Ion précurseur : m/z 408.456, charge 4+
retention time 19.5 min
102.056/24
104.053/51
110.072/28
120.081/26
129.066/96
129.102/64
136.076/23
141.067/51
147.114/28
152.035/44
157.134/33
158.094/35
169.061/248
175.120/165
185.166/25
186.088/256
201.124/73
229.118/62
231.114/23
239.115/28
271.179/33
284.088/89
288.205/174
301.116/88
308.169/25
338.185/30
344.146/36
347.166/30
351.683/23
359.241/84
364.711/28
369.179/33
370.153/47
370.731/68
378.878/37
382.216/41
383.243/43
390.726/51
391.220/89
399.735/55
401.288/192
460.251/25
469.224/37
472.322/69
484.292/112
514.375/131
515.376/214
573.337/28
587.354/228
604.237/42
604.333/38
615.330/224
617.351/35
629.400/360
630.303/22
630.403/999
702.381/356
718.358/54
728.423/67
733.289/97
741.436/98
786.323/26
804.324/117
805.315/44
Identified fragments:
| m/z | ion |
|---|---|
| 615.330 | y5 |
| 484.292 | y4 |
| 391.220 | y7-H2O++ |
| 728.423 | y6 |
| 129.102 | a2 |
| 104.053 | immonium M |
| 383.243 | y3 |
| 110.072 | immonium H |
| 147.114 | y1 |
| 364.711 | y6++ |
| 308.169 | y5++ |
| 102.056 | immonium E |
Top candidate: VGGDKMDEAIMTHVK [highly likely, 90%]
PTMs: none
Formula: C68H115N19O23S2
Theoretical neutral mass: 1629.7855 Da
Bond coverage: 5 of 14
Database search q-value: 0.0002
Source protein: Cell shape-determining protein MreB (mreB-1, Q72DZ0)
Location: 190-204
Taxon: Nitratidesulfovibrio vulgaris
Stretches of unproven order: V1-A9, H13-V14
Likely co-fragmented peptide: GQDLILR [z=2] - y1 175.120, b2 186.088, y2 288.205, b3 301.116, y3 401.288, y4 514.375, y5 629.400

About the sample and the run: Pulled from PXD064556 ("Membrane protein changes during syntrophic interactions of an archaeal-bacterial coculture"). The study's record names Nitratidesulfovibrio vulgaris str. Hildenborough and Methanococcus maripaludis S2. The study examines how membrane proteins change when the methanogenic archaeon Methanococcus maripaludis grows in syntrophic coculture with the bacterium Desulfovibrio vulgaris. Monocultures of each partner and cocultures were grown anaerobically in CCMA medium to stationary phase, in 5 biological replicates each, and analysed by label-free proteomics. Conditions of this sample: material: whole cells; medium: CCMA medium, anaerobic, 37 °C; time: stationary phase. The enzyme used for digestion was trypsin. Data were collected with HCD fragmentation on Orbitrap Exploris 480.